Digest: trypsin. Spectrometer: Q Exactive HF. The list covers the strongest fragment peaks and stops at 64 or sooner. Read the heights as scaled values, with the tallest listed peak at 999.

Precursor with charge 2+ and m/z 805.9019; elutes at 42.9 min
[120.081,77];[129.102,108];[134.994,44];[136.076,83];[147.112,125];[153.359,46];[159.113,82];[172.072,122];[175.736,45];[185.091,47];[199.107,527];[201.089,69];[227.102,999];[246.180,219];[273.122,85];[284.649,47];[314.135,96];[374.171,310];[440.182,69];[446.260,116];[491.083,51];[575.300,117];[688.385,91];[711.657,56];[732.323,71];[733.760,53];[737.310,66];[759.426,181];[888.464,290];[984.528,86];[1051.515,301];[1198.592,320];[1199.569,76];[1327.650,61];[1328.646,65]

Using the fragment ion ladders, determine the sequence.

Converting the precursor at m/z 805.9019 (2+) to neutral mass gives 1609.789 Da.

In the y series, reading runs from the C-terminus and begins at water plus a proton (19.018):
y1 147.112: +128.094 = K
y2 246.180: +99.068 = V
y4 446.260: +200.080 = perhaps A + E, or C + P (order unknown)
y5 575.300: +129.040 = E
y6 688.385: +113.085 = L/I
y7 759.426: +71.041 = A
y8 888.464: +129.038 = E
y9 1051.515: +163.051 = Y
y10 1198.592: +147.077 = F
y11 1327.650: +129.058 = E
Final y -> MH+: 283.15 = perhaps P + W (order unknown)

Reading, N- to C-terminus: <283.15>EFYEALE<200.080>VK (unresolved stretches are given as masses). Read L as L or I.

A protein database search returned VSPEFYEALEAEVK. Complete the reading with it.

- VSP: calculated 283.153, observed 283.15
- AE: calculated 200.080, observed 200.080
The whole peptide comes to 1609.788 Da, against 1609.789 measured.

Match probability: 99%
Peak identities:
- 1198.592: y10
- 374.171: internal-PEF
- 1051.515: y9
- 888.464: y8
- 246.180: y2
- 759.426: y7
- 147.112: y1
- 575.300: y5
- 446.260: y4
- 129.102: y1-H2O
- 314.135: internal-SPE
- 688.385: y6
- 136.076: Y immonium
- 159.113: a2
- 120.081: F immonium
- 440.182: internal-EFY
- 737.310: internal-PEFYEA
- 1328.646: y11 isotope
- 1327.650: y11